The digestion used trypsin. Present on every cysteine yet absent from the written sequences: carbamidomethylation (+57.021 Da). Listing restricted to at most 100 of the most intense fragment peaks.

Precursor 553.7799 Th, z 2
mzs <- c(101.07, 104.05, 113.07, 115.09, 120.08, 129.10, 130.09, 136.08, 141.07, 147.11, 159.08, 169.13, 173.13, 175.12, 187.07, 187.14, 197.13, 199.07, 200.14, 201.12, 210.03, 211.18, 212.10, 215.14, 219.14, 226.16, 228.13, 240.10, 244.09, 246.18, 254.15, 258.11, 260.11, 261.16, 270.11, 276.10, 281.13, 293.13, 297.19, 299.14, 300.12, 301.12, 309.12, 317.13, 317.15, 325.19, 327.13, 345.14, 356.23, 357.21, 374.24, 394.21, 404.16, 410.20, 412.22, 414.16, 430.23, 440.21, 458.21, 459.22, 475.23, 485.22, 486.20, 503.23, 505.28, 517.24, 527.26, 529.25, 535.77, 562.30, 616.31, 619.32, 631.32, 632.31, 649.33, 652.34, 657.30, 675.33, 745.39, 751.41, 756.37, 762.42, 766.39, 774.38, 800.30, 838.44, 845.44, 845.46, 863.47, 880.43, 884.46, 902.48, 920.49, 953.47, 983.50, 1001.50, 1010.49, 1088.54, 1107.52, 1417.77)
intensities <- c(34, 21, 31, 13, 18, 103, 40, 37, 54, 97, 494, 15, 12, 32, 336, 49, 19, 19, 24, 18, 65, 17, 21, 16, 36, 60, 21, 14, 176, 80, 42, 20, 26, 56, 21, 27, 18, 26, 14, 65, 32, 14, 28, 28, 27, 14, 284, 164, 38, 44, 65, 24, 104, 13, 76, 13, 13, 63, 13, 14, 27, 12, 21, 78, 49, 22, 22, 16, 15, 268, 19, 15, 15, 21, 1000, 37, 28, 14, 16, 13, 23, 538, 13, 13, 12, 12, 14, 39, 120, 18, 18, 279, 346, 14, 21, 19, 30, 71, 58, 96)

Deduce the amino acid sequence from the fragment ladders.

A neutral mass of 1105.545 Da follows from the precursor at m/z 553.7799 with charge 2+.

Start at 19.018 (water plus a proton) and follow the y series from the C-terminus:
y1 147.11: +128.09 = K
y2 246.18: +99.07 = V
y3 374.24: +128.06 = Q
y4 505.28: +131.04 = M
y5 562.30: +57.02 = G
y6 649.33: +87.03 = S
y7 762.42: +113.09 = L/I
y8 863.47: +101.05 = T
y9 920.49: +57.02 = G
The whole peptide (MH+) lies 186.06 above the last y ion, matching possibly W, or A + D, or E + G (order not shown)

Start at 1.007 (a proton) and follow the b series from the N-terminus:
b? 187.07: +186.06 = possibly W, or A + D, or E + G (order not shown)
b? 244.09: +57.02 = G
b? 345.14: +101.05 = T

These singly charged ions give only part of the sequence: [186.06 Da]GTLSGMQVK. Any L could be I.

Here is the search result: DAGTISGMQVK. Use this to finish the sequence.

DA accounts for the 186.06 gap (calc. 186.064).
Its calculated mass is 1105.544 Da, and the precursor gives 1105.545.

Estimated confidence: 0.99
Peak annotations:
Imm-Q	101.07
Imm-M	104.05
y1-H2O	129.10
y1-NH3	130.09
y1	147.11
a2	159.08
internal-IS-CO	173.13
b2	187.07
internal-TI-CO	187.14
internal-TI-H2O	197.13
internal-QV-CO	200.14
internal-IS	201.12
internal-TI	215.14
internal-QV	228.13
b3	244.09
y2	246.18
internal-MQ	260.11
internal-SGM	276.10
internal-GMQ	317.13
a4	317.15
b4-H2O	327.13
b4	345.14
y3-H2O	356.23
y3-NH3	357.21
y3	374.24
internal-SGMQ	404.16
b5-H2O	440.21
y4	505.28
y5	562.30
y6-H2O	631.32
y6-NH3	632.31
y6	649.33
y7-NH3	745.39
y7	762.42
y8-H2O	845.46
y8	863.47
y9-H2O	902.48
y9	920.49